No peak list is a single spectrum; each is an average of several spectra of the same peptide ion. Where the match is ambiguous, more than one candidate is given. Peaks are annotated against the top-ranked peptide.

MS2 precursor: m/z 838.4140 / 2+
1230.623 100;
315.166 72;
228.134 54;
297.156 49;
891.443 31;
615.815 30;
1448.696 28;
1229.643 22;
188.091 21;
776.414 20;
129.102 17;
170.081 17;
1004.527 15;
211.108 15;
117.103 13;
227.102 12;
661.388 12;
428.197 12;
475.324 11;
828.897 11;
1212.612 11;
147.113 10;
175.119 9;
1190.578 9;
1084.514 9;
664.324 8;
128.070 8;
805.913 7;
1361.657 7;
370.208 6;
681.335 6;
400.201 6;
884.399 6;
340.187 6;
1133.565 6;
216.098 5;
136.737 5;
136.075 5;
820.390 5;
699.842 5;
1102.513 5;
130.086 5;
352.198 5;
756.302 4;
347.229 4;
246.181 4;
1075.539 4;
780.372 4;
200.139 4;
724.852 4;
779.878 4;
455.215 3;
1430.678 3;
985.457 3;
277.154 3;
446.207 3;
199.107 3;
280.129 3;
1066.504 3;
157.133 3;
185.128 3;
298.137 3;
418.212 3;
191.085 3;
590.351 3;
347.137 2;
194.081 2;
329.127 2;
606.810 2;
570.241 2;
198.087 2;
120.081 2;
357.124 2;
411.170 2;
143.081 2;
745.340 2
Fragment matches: 147.113 (y1); 246.181 (y2); 347.229 (y3); 475.324 (y4); 590.351 (y5); 661.388 (y6); 776.414 (y7); 891.443 (y8); 1004.527 (y9); 1133.565 (y10); 1230.623 (y11); 615.815 (y11++); 1361.657 (y12); 681.335 (y12++); 1448.696 (y13); 724.852 (y13++); 228.134 (b2); 315.166 (b3); 446.207 (b4); 129.102 (y1-H2O); 130.086 (y1-NH3); 1212.612 (y11-H2O); 606.810 (y11-H2O++); 779.878 (y14-H2O++); 780.372 (y14-NH3++); 211.108 (b2-NH3); 297.156 (b3-H2O); 298.137 (b3-NH3); 428.197 (b4-H2O); 200.139 (a2); 418.212 (a4); 198.087 (int(QS-H2O)); 199.107 (int(PE-CO)); 216.098 (int(QS)); 227.102 (int(PE)); 329.127 (int(QSM-H2O)); 340.187 (int(PEI)); 347.137 (int(QSM)); 455.215 (int(PEIN[+0.9840])); 570.241 (int(PEIN[+0.9840]D))
Match: VQSMPEIN[+0.9840]DADKTVK, very high, 99%
Cleavages seen: 13 of 14 | Protein's organism: Escherichia coli | Stretches of unproven order: V1-Q2

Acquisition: The sample analysed here came from Escherichia coli. The spectra were recorded with HCD fragmentation.